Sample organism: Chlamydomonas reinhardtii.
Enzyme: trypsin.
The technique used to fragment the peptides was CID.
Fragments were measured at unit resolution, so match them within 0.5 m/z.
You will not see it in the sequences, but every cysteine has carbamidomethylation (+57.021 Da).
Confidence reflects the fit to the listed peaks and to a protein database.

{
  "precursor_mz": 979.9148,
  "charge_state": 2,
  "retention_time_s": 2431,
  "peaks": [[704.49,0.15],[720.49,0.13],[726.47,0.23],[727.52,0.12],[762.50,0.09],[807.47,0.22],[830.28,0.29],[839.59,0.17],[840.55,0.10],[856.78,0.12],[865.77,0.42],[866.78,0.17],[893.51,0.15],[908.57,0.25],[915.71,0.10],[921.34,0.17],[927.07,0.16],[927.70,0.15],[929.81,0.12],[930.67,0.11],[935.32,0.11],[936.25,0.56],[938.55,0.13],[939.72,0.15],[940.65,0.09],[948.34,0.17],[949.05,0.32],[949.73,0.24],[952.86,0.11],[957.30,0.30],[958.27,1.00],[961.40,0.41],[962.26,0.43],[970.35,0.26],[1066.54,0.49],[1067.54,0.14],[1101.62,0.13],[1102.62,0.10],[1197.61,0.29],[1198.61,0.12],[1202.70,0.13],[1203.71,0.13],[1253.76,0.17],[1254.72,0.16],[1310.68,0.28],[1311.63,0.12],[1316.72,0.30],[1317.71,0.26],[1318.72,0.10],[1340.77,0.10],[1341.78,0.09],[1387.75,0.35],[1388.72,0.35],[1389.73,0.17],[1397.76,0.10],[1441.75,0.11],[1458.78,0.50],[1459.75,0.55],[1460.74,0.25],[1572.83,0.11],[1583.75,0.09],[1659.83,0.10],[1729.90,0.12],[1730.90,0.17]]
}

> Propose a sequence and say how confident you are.
SCQCILMSATSSDDVER
Reliability: 99%
Could also be: nothing close

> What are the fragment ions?
y16++ (936.25), y10+ (1066.54), y11+ (1197.61), y12+ (1310.68), y8+ (908.57), y7+ (807.47), b7+ (893.51), y10+ iso1 (1067.54), y6+ (720.49), y11+ iso1 (1198.61), y12+ iso1 (1311.63), b13+ (1441.75), b6+ (762.50), y14+ (1583.75)